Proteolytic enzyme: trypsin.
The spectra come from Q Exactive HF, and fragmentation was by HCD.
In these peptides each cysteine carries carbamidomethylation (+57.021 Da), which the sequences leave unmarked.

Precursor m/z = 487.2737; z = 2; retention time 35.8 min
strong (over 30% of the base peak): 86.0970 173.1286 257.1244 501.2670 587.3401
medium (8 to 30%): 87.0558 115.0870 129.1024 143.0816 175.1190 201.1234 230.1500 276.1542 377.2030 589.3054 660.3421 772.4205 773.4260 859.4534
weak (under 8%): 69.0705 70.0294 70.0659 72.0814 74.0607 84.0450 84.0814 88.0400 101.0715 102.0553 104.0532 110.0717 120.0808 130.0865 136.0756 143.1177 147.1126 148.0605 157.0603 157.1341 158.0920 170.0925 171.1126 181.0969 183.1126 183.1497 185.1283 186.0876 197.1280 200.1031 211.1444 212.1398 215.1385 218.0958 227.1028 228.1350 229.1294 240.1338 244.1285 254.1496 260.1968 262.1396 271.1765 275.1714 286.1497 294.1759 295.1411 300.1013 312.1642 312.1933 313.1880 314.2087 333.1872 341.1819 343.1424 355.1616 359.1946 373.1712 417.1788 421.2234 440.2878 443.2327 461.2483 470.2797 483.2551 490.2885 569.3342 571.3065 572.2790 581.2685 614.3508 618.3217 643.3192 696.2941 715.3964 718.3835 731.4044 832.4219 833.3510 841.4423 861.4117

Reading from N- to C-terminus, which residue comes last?
R (arginine).

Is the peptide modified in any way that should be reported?
No.

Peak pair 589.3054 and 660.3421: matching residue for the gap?
That is a gap of 71.0367, so it matches alanine (A) (residue mass 71.0371).

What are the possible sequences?
SLLAQQSAR
Certainty: fairly confident, 95%

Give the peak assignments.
{"immonium L/I": 86.0970, "a2": 173.1286, "b2": 201.1234, "y6": 660.3421, "y7": 773.4260, "y1": 175.1190, "y5": 589.3054, "y4": 461.2483, "b3": 314.2087, "internal LAQ": 313.1880, "y3": 333.1872, "immonium Q-NH3": 84.0450, "y5-H2O++": 286.1497, "y5-NH3": 572.2790, "y1-NH3": 158.0920, "immonium Q": 101.0715, "y4-H2O": 443.2327, "b2-H2O": 183.1126, "y2-NH3": 229.1294, "y6-NH3": 643.3192}
Looks chimeric with: ISGTIPEGAK (2+, m/z 486.77): y1 147.1126, y3 275.1714, b4 359.1946, y5 501.2670, y6 614.3508, y7 715.3964, y8 772.4205, y9 859.4534